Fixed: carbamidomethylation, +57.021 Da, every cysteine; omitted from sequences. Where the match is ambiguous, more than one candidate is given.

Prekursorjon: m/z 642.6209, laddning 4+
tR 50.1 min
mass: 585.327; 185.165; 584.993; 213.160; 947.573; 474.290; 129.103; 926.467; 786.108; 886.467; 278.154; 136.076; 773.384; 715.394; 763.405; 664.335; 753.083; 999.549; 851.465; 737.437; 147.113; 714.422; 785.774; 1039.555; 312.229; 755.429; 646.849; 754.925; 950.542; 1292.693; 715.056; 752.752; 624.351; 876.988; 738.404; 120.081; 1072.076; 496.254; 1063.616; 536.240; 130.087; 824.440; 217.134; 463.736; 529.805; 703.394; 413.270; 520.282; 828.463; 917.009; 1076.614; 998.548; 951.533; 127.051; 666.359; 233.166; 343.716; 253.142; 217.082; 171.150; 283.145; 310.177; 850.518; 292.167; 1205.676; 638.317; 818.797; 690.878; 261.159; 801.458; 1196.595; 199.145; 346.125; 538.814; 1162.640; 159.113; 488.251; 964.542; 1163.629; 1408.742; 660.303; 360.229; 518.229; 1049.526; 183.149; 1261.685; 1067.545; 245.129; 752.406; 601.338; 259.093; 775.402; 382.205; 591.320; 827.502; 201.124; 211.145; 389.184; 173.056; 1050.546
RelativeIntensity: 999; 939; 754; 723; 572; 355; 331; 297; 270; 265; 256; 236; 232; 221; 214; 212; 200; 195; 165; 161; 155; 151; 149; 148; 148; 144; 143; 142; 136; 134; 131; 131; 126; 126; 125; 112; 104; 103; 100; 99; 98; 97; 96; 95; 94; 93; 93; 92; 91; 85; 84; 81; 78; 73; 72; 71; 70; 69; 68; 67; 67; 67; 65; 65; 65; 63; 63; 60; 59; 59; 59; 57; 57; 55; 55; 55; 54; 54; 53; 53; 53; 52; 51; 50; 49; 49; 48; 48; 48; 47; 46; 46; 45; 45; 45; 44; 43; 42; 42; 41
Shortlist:
- IVVLFYKAEVLSEEPILKWYK, probability 99%
Modifications: none | Formula: C127H195N25O31 | Mass error: +3.7 ppm | Protein match: eIF5-mimic protein 2 (BZW1, Q7L1Q6)
Peaks accounted for: imm(F) at 120.081, y1-H2O at 129.103, y1-NH3 at 130.087, imm(Y) at 136.076, y1 at 147.113, a2 at 185.165, b2 at 213.160, y2-H2O at 292.167, y2 at 310.177, b3 at 312.229, SEE internal at 346.125, VLF internal at 360.229, y7^2 at 474.290, y3 at 496.254, y8-H2O^2 at 529.805, y8^2 at 538.814, y4 at 624.351, y10^2 at 646.849, y11^2 at 703.394, y17^3 at 715.056, y17^3 iso1 at 715.394, y5 at 737.437, y18^3 at 752.752, y18^3 iso1 at 753.083, y19^3 at 785.774, y19^3 iso1 at 786.108, y20^3 at 818.797, y6 at 850.518, y15^2 at 917.009, y7 at 947.573, y16^2 at 998.548, b9 at 1063.616, y17^2 at 1072.076, y8 at 1076.614, y10 at 1292.693
Looks chimeric with: GDPFKDIILYVKEEMK (3+, m/z 642.34): b2 at 173.056, y2 at 278.154, y4 at 536.240, b6 at 660.303, y5 at 664.335, y6 at 763.405, b7 at 773.384, b8 at 886.467, y7 at 926.467, b9 at 999.549, y8 at 1039.555, b11 at 1261.685

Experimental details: The sample analysed here came from Homo sapiens. Enzyme: trypsin. Precursors were fragmented using HCD.